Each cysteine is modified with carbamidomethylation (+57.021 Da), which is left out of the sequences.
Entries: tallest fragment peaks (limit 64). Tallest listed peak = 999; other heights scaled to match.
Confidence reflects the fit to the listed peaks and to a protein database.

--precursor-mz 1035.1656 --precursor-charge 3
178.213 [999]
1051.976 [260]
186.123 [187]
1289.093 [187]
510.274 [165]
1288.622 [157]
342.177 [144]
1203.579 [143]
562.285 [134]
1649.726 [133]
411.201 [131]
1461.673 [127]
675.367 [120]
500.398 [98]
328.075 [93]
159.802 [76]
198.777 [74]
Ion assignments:
186.123 → a2
342.177 → b3
411.201 → b4-H2O
510.274 → b5-H2O
562.285 → y4
675.367 → y5
1051.976 → y17++
1203.579 → y10
1288.622 → y22++
1461.673 → y12
1649.726 → y14
Likeliest peptide: NVQSVITTSAPNK(+114.04)GMEEGEDNLLCNLR - 0.90
Mods: a diglycine remnant of ubiquitin on K13 | Chemical formula: C126H211N39O48S2 | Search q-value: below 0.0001 | Protein: Integrator complex subunit 2 (INTS2, Q9H0H0) | Protein positions: 965-991 | Taxon: Homo sapiens

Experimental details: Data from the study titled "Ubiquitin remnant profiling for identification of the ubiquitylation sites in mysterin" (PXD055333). Source organism: Homo sapiens. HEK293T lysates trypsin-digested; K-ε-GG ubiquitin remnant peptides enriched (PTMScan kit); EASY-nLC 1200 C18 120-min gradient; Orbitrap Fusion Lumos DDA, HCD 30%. Enzyme: trypsin. MS instrument: Orbitrap Fusion Lumos | fragmentation: HCD.